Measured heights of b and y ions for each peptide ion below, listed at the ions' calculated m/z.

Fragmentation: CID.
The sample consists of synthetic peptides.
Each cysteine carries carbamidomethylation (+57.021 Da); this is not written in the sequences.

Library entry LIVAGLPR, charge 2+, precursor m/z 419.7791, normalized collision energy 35
175.119 1 y(1)
227.175 44 b(2)
257.161 1 y(5)(2+)
272.172 4 y(2)
306.695 12 y(6)(2+)
326.244 17 b(3)
363.237 1 y(7)(2+)
385.256 4 y(3)
397.281 21 b(4)
442.277 38 y(4)
454.302 3 b(5)
513.314 32 y(5)
567.386 3 b(6)
612.383 100 y(6)
664.439 1 b(7)
725.467 1 y(7)

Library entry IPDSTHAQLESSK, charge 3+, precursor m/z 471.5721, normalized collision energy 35
147.113 1 y(1)
211.144 2 b(2)
225.613 1 y(4)(2+)
234.145 1 y(2)
282.155 1 y(5)(2+)
321.177 2 y(3)
326.158 3 b(6)(2+)
326.171 3 b(3)
346.185 1 y(6)(2+)
361.677 1 b(7)(2+)
381.703 1 y(7)(2+)
413.203 1 b(4)
425.706 2 b(8)(2+)
450.219 3 y(4)
450.233 3 y(8)(2+)
482.248 1 b(9)(2+)
500.757 1 y(9)(2+)
514.251 1 b(5)
544.273 6 y(10)(2+)
546.770 1 b(10)(2+)
563.304 3 y(5)
590.286 1 b(11)(2+)
601.786 41 y(11)(2+)
633.802 1 b(12)(2+)
650.312 100 y(12)(2+)
691.362 2 y(6)
722.347 1 b(7)
762.399 1 y(7)
850.405 1 b(8)
899.458 1 y(8)
1000.506 1 y(9)
1087.538 1 y(10)

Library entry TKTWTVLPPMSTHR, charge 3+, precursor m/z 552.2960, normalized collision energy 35
166.102 1 b(3)(2+)
175.119 8 y(1)
207.116 1 y(3)(2+)
230.150 4 b(2)
250.632 1 y(4)(2+)
259.142 2 b(4)(2+)
309.666 1 b(5)(2+)
312.178 2 y(2)
316.153 2 y(5)(2+)
331.198 2 b(3)
359.200 6 b(6)(2+)
364.679 9 y(6)(2+)
413.205 100 y(7)(2+)
413.226 100 y(3)
415.742 10 b(7)(2+)
464.269 6 b(8)(2+)
469.747 11 y(8)(2+)
500.258 12 y(4)
512.795 6 b(9)(2+)
517.277 8 b(4)
519.282 4 y(9)(2+)
578.315 2 b(10)(2+)
618.325 5 b(5)
621.831 3 b(11)(2+)
631.298 5 y(5)
662.845 4 y(11)(2+)
672.355 2 b(12)(2+)
713.369 32 y(12)(2+)
717.393 15 b(6)
728.351 19 y(6)
740.884 11 b(13)(2+)
777.417 4 y(13)(2+)
825.404 21 y(7)
830.477 32 b(7)
927.530 1 b(8)
938.488 3 y(8)
1037.556 1 y(9)
1138.604 1 y(10)
1155.623 1 b(10)

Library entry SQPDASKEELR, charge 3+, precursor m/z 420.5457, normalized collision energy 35
175.119 1 y(1)
209.126 1 y(3)(2+)
216.098 22 b(2)
273.648 1 y(4)(2+)
288.203 2 y(2)
313.151 1 b(3)
337.695 1 y(5)(2+)
357.674 1 b(7)(2+)
381.211 1 y(6)(2+)
416.730 1 y(7)(2+)
428.178 1 b(4)
474.243 1 y(8)(2+)
486.717 1 b(9)(2+)
499.215 1 b(5)
522.770 100 y(9)(2+)
543.259 1 b(10)(2+)
546.288 1 y(4)
586.247 1 b(6)
586.799 1 y(10)(2+)
674.383 1 y(5)
714.342 1 b(7)
761.415 1 y(6)
832.452 1 y(7)
843.384 1 b(8)
947.479 1 y(8)

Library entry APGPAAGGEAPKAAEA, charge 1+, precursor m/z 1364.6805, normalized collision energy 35
394.208 1 b(5)
465.246 1 b(6)
489.267 1 y(5)
522.267 1 b(7)
579.289 1 b(8)
586.320 10 y(6)
657.357 5 y(7)
708.331 7 b(9)
779.368 15 b(10)
786.399 1 y(8)
843.421 3 y(9)
876.421 1 b(11)
900.442 6 y(10)
971.479 6 y(11)
1004.516 5 b(12)
1042.516 2 y(12)
1075.553 8 b(13)
1139.569 15 y(13)
1146.590 13 b(14)
1196.591 100 y(14)
1275.633 21 b(15)
1293.643 9 y(15)

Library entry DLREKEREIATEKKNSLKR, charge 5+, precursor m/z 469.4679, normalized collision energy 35
152.111 1 y(2)(2+)
168.448 1 y(4)(3+)
175.119 6 y(1)
193.113 1 b(3)(2+)
208.653 1 y(3)(2+)
229.118 4 b(2)
249.161 1 y(6)(3+)
252.169 1 y(4)(2+)
291.859 12 y(7)(3+)
303.214 8 y(2)
309.190 2 y(5)(2+)
334.873 1 y(8)(3+)
352.853 1 b(8)(3+)
373.238 10 y(6)(2+)
385.219 2 b(3)
386.203 2 b(6)(2+)
390.547 2 b(9)(3+)
392.235 3 y(10)(3+)
414.226 7 b(10)(3+)
437.285 14 y(7)(2+)
447.909 15 b(11)(3+)
464.254 9 b(7)(2+)
472.944 1 y(12)(3+)
501.806 6 y(8)(2+)
503.330 6 y(4)
514.262 7 b(4)
528.775 100 b(8)(2+)
552.330 10 y(9)(2+)
567.992 6 y(14)(3+)
576.320 4 b(14)(3+)
585.317 3 b(9)(2+)
610.690 3 y(15)(3+)
614.334 5 b(15)(3+)
617.373 5 y(5)
620.836 7 b(10)(2+)
642.357 2 b(5)
643.345 1 b(16)(3+)
644.391 2 y(11)(2+)
653.704 2 y(16)(3+)
671.360 3 b(11)(2+)
681.039 3 b(17)(3+)
735.881 9 b(12)(2+)
743.433 1 y(18)(3+)
745.468 3 y(6)
771.400 1 b(6)
863.976 1 b(14)(2+)
873.563 1 y(7)
1002.605 1 y(8)
1056.543 1 b(8)
1103.653 1 y(9)

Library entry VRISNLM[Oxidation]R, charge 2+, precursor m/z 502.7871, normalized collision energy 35
175.119 51 y(1)
256.177 35 b(2)
275.144 2 y(4)(2+)
322.154 5 y(2)
342.214 8 b(6)(2+)
369.261 8 b(3)
375.202 14 y(6)(2+)
415.731 12 b(7)(2+)
435.238 35 y(3)
453.253 15 y(7)(2+)
456.293 21 b(4)
549.281 10 y(4)
570.336 20 b(5)
636.313 38 y(5)
683.420 53 b(6)
749.397 100 y(6)
830.455 81 b(7)
905.499 1 y(7)

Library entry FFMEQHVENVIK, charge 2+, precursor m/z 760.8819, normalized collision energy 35
260.197 11 y(2)
295.144 21 b(2)
351.213 1 y(6)(2+)
359.265 8 y(3)
410.676 1 b(6)(2+)
419.743 2 y(7)(2+)
426.185 7 b(3)
460.210 1 b(7)(2+)
473.308 30 y(4)
548.293 8 y(9)(2+)
555.227 18 b(4)
581.753 12 b(9)(2+)
602.351 58 y(5)
613.814 100 y(10)(2+)
631.287 23 b(10)(2+)
683.286 10 b(5)
687.348 34 y(11)(2+)
687.829 34 b(11)(2+)
701.419 47 y(6)
820.345 32 b(6)
838.478 80 y(7)
919.413 40 b(7)
966.537 45 y(8)
1048.456 32 b(8)
1095.579 38 y(9)
1162.499 14 b(9)
1226.620 29 y(10)
1261.567 46 b(10)
1373.688 2 y(11)
1374.651 45 b(11)

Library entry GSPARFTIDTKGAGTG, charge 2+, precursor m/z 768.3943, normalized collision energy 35
234.108 1 y(3)
242.114 1 b(3)
305.146 1 y(4)
313.151 1 b(4)
362.167 4 y(5)
410.214 1 y(9)(2+)
460.738 1 y(10)(2+)
469.252 6 b(5)
473.243 4 b(9)(2+)
490.262 7 y(6)
534.272 1 y(11)(2+)
591.310 60 y(7)
612.323 3 y(12)(2+)
616.320 17 b(6)
616.325 17 b(12)(2+)
651.844 18 b(13)(2+)
680.354 9 b(14)(2+)
696.367 24 y(14)(2+)
706.337 14 y(8)
717.368 13 b(7)
730.878 34 b(15)(2+)
739.884 11 y(15)(2+)
819.421 4 y(9)
830.452 25 b(8)
920.468 4 y(10)
945.479 100 b(9)
1046.526 20 b(10)
1067.537 3 y(11)
1174.621 27 b(11)
1223.638 1 y(12)
1231.643 2 b(12)
1294.675 1 y(13)
1302.680 1 b(13)
1359.702 1 b(14)
1391.728 1 y(14)

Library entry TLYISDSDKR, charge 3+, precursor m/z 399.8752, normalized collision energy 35
152.111 1 y(2)(2+)
175.119 1 y(1)
215.139 11 b(2)
253.140 1 y(4)(2+)
303.214 3 y(2)
310.654 1 y(5)(2+)
354.170 1 y(6)(2+)
378.202 1 b(3)
410.712 5 y(7)(2+)
418.241 1 y(3)
492.243 100 y(8)(2+)
505.273 1 y(4)
548.785 1 y(9)(2+)
620.300 1 y(5)
693.345 1 b(6)
707.332 1 y(6)
820.416 1 y(7)
895.404 1 b(8)

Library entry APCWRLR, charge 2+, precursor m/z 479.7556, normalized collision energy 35
169.097 10 b(2)
175.119 42 y(1)
288.203 27 y(2)
315.695 9 y(4)(2+)
329.128 20 b(3)
392.700 5 b(6)(2+)
395.711 67 y(5)(2+)
444.237 100 y(6)(2+)
444.304 100 y(3)
515.207 4 b(4)
630.383 31 y(4)
671.308 32 b(5)
784.392 47 b(6)
790.414 19 y(5)
887.467 1 y(6)

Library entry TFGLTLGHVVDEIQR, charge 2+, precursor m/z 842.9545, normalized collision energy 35
249.123 2 b(2)
303.178 2 y(2)
306.145 7 b(3)
416.262 12 y(3)
419.229 2 b(4)
463.758 1 b(9)(2+)
498.267 5 y(8)(2+)
513.293 2 b(10)(2+)
520.277 3 b(5)
526.778 4 y(9)(2+)
545.304 54 y(4)
583.320 7 y(10)(2+)
633.844 13 y(11)(2+)
635.327 1 b(12)(2+)
660.331 24 y(5)
690.382 11 b(7)
690.386 11 y(12)(2+)
691.869 2 b(13)(2+)
718.896 42 y(13)(2+)
759.400 49 y(6)
792.431 7 y(14)(2+)
827.441 17 b(8)
858.468 33 y(7)
926.509 28 b(9)
995.527 48 y(8)
1025.578 14 b(10)
1052.548 100 y(9)
1140.605 44 b(11)
1165.632 28 y(10)
1266.680 23 y(11)
1269.647 8 b(12)
1379.764 1 y(12)
1382.731 4 b(13)
1436.786 4 y(13)
1510.790 6 b(14)
1583.854 1 y(14)

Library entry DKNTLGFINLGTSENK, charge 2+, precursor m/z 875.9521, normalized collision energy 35
244.129 1 b(2)
261.156 2 y(2)
358.172 3 b(3)
390.198 2 y(3)
445.243 1 b(8)(2+)
459.220 3 b(4)
477.230 6 y(4)
488.259 1 y(9)(2+)
502.264 1 b(9)(2+)
572.304 14 b(5)
578.278 5 y(5)
587.317 1 b(11)(2+)
590.304 1 y(11)(2+)
629.325 5 b(6)
635.299 23 y(6)
646.846 1 y(12)(2+)
681.357 1 b(13)(2+)
697.370 1 y(13)(2+)
745.878 3 b(14)(2+)
748.384 14 y(7)
754.391 2 y(14)(2+)
776.394 10 b(7)
802.899 2 b(15)(2+)
818.439 40 y(15)(2+)
862.427 38 y(8)
889.478 9 b(8)
975.511 30 y(9)
1003.521 6 b(9)
1116.605 12 b(10)
1122.579 18 y(10)
1173.626 3 b(11)
1179.600 100 y(11)
1274.674 6 b(12)
1292.684 22 y(12)
1361.706 2 b(13)
1393.732 15 y(13)
1490.749 10 b(14)
1507.775 15 y(14)
1604.792 3 b(15)

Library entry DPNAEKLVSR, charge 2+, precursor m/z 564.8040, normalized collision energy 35
175.119 1 y(1)
213.087 1 b(2)
262.151 1 y(2)
327.130 1 b(3)
328.156 1 b(6)(2+)
361.219 1 y(3)
366.224 1 y(6)(2+)
398.167 1 b(4)
401.743 1 y(7)(2+)
434.232 1 b(8)(2+)
458.764 6 y(8)(2+)
474.303 2 y(4)
477.748 1 b(9)(2+)
507.291 100 y(9)(2+)
527.210 1 b(5)
602.398 2 y(5)
655.305 1 b(6)
731.441 3 y(6)
768.389 1 b(7)
802.478 3 y(7)
867.457 1 b(8)
916.521 1 y(8)
954.489 1 b(9)
1013.574 1 y(9)